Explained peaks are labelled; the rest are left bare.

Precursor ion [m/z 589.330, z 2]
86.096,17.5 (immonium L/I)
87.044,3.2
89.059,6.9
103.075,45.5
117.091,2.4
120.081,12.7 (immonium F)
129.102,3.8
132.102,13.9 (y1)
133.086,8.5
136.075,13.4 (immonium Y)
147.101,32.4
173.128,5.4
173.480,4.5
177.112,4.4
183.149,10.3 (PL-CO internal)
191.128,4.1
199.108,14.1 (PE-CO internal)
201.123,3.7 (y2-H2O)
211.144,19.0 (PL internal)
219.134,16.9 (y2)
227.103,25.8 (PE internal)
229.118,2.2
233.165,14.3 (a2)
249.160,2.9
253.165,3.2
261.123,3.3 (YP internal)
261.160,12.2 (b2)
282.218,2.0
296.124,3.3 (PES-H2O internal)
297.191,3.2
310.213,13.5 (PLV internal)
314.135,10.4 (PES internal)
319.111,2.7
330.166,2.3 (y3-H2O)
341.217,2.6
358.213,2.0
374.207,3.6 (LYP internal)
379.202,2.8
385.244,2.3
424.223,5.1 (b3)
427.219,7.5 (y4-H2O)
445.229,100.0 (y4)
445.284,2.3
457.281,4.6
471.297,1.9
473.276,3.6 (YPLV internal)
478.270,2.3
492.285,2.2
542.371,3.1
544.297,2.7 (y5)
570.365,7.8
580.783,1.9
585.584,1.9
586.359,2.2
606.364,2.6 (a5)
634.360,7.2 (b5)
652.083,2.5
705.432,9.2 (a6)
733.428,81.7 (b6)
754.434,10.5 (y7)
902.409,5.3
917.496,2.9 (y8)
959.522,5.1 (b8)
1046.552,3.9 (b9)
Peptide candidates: {"FLYPLVPESL": 0.99}
Elemental formula: C59H88N10O15 | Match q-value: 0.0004 | Protein: Pappalysin-1 (PAPPA, Q13219) | Taxon: Homo sapiens | Measured neutral mass: 1176.645 Da | Order taken from the database: F1-L2, P4-L5, P7-E8

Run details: Sampled organism(s): Homo sapiens. Sample conditions: run type: fraction series; strain: SK-N-MC expressing HLA-A*02:01; material: cells; health: Ewing sarcoma; treatment: interferon gamma; dose: 100 IU/mL; time: 24 h; extract: HLA class I peptides (bb7.2 immunoprecipitation); fraction: 10. Enzyme: none (no digestion step). Spectra were recorded on Orbitrap Fusion using HCD fragmentation.